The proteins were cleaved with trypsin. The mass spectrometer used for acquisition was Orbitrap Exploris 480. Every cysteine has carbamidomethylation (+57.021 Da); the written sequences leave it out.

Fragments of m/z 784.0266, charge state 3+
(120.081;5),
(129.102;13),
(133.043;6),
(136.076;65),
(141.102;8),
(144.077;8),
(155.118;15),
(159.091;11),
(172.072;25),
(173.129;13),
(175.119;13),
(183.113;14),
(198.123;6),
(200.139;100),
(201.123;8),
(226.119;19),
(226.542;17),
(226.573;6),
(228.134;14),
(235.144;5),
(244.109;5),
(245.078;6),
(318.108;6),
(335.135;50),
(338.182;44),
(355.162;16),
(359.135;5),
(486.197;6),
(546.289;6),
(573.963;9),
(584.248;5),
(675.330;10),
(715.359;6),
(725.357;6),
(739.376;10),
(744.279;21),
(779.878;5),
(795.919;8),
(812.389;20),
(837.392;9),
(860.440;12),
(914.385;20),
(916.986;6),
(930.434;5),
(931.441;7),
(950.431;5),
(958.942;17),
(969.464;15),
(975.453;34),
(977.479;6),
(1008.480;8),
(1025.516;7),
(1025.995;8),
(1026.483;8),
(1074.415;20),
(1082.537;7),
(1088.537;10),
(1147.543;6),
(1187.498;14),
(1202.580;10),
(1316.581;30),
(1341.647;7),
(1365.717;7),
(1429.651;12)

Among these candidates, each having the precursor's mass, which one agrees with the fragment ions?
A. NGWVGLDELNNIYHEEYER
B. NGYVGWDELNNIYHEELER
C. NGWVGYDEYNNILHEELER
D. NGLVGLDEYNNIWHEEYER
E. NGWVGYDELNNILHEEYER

Answer: B

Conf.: 99%
Marked peaks: {"Imm-Y": 136.076, "a2": 144.077, "Imm-W": 159.091, "b2": 172.072, "y1": 175.119, "b3-17": 318.108, "b3": 335.135, "internal GWD": 359.135, "y4": 546.289, "y5": 675.330, "y11(2+)": 715.359, "y12(2+)": 779.878, "y6": 812.389, "y13(2+)": 837.392, "y14(2+)": 930.434, "y15-17(2+)": 950.431, "y15(2+)": 958.942, "y7": 975.453, "y16(2+)": 1008.480, "y8": 1088.537, "y9": 1202.580}